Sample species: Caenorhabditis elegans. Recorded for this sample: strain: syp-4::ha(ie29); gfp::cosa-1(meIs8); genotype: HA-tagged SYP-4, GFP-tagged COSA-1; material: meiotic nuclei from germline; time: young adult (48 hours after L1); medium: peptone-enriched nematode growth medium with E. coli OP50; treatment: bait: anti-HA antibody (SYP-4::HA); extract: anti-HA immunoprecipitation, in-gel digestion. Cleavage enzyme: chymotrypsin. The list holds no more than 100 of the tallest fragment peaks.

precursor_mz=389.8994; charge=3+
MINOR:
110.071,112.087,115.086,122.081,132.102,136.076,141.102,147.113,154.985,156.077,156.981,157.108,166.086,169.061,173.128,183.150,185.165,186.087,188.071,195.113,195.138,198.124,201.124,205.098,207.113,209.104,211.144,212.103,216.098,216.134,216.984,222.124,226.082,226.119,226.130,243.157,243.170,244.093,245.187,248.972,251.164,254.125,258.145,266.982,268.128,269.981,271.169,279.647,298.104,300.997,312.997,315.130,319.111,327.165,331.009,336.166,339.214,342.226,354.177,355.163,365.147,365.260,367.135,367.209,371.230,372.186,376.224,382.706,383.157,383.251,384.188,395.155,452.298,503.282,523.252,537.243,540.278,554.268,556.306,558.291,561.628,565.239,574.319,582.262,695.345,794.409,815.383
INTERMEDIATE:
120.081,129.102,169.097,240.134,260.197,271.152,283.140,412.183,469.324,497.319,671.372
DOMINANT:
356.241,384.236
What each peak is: [(132.10, "y1 +L"), (260.20, "y2 +K"), (503.28, "y4 +NE"), (574.32, "y5 +A"), (671.37, "y6 +P"), (271.15, "b2 +RN"), (384.24, "b3 +L"), (497.32, "b4 +L"), (243.17, "y2-NH3"), (371.23, "y3-H2O"), (556.31, "y5-H2O"), (254.13, "b2-NH3"), (367.21, "b3-NH3"), (243.16, "a2"), (356.24, "a3"), (469.32, "a4"), (141.10, "internal PA-CO"), (169.10, "internal PA"), (183.15, "internal LP-CO"), (186.09, "internal AN"), (211.14, "internal LP"), (216.10, "internal NE-CO"), (226.08, "internal NE-H2O"), (240.13, "internal EK-H2O"), (244.09, "internal NE"), (258.15, "internal EK"), (283.14, "internal PAN"), (315.13, "internal ANE"), (354.18, "internal NEK-H2O"), (372.19, "internal NEK"), (412.18, "internal PANE"), (540.28, "internal PANEK"), (112.09, "Imm-R-NH3")]
Proposed peptides:
1. RNLLPANEKL (0.99)
Modified residues: none
Chemical formula: C51H90N16O15
Bond coverage: 7 of 9
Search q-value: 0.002
Specificity: one end was not made by the enzyme